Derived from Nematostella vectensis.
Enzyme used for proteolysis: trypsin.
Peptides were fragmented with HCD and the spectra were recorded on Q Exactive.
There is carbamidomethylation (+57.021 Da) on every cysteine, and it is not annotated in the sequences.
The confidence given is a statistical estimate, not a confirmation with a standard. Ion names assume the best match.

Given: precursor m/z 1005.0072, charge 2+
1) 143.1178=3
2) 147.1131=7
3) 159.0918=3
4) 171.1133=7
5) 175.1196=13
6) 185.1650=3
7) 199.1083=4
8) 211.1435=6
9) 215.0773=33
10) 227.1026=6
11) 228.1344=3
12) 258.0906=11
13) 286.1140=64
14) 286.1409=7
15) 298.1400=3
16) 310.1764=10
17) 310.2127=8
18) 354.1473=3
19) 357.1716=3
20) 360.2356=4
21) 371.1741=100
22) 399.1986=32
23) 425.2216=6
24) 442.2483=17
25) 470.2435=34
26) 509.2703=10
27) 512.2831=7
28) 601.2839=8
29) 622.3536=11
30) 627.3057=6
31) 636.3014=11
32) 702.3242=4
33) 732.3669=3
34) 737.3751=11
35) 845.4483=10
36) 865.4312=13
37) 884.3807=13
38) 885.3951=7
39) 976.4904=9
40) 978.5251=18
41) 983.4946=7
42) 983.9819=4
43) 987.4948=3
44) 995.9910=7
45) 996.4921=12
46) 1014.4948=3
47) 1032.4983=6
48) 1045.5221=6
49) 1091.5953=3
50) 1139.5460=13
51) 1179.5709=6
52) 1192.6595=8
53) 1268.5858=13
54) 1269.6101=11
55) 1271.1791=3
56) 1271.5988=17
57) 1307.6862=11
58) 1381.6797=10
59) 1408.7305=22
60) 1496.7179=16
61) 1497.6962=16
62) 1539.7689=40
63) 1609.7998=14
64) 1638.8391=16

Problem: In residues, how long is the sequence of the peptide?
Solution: It has 17 residues.

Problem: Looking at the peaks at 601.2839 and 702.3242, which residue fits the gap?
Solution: Difference 101.0403, in line with threonine (T) (residue mass 101.0477).

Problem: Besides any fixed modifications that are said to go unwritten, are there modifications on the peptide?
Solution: The answer is no.

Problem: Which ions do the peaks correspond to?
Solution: 147.1131 y1; 310.1764 y2; 509.2703 y4; 622.3536 y5; 737.3751 y6; 865.4312 y7; 978.5251 y8; 1091.5953 y9; 1192.6595 y10; 1307.6862 y11; 1408.7305 y12; 1539.7689 y13; 1638.8391 y14; 258.0906 b2; 371.1741 b3; 470.2435 b4; 601.2839 b5; 702.3242 b6; 442.2483 a4; 995.9910 p-H2O^2; 996.4921 p-NH3^2; 211.1435 PL internal; 310.2127 PLV internal

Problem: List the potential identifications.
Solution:
- CPLVMTDTLLQDLAQYK (firm)

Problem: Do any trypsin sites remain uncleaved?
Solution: The peptide contains none.

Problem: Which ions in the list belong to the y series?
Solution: y1, y2, y4, y5, y6, y7, y8, y9, y10, y11, y12, y13 and y14.